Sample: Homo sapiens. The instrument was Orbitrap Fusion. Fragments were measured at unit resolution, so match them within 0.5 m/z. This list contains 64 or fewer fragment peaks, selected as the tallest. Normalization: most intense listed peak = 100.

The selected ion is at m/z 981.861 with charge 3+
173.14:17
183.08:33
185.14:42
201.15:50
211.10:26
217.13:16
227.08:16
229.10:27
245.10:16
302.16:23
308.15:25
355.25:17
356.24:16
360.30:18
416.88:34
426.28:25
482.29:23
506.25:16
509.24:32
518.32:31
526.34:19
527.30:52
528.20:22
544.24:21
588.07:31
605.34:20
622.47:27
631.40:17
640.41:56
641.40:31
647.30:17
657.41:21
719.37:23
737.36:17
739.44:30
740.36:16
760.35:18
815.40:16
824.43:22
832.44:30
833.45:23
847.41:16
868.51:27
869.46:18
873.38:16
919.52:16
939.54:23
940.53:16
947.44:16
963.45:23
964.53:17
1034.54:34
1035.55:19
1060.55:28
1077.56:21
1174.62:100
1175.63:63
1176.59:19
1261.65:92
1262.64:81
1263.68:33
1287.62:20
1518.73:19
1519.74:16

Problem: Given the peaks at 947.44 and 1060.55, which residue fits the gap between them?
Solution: A residue mass of 113.08, that of leucine or isoleucine (L/I), matches the observed gap of 113.11.

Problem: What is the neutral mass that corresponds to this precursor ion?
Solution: Result 2942.561 Da; calc: (m/z − 1.00728) × 3.

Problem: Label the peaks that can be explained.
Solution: 302.16 y2; 544.24 y4; 657.41 y5; 919.52 y7; 1077.56 y9; 1174.62 y10; 588.07 y10++; 1261.65 y11; 631.40 y11++; 1518.73 y14; 760.35 y14++; 229.10 b2; 737.36 b7; 947.44 b9; 1060.55 b10; 526.34 y4-H2O; 527.30 y4-NH3; 739.44 y6-NH3; 211.10 b2-H2O; 308.15 b3-H2O; 518.32 b5-H2O; 605.34 b6-H2O; 719.37 b7-H2O; 201.15 a2; 528.20 y4-NH3 isotope; 740.36 y6-NH3 isotope; 1175.63 y10 isotope; 1519.74 y14 isotope

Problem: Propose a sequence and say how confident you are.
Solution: EVPLPSNPILMAYGSISPSAYVLEIFK[+8.0142]
Chance of being right: 99%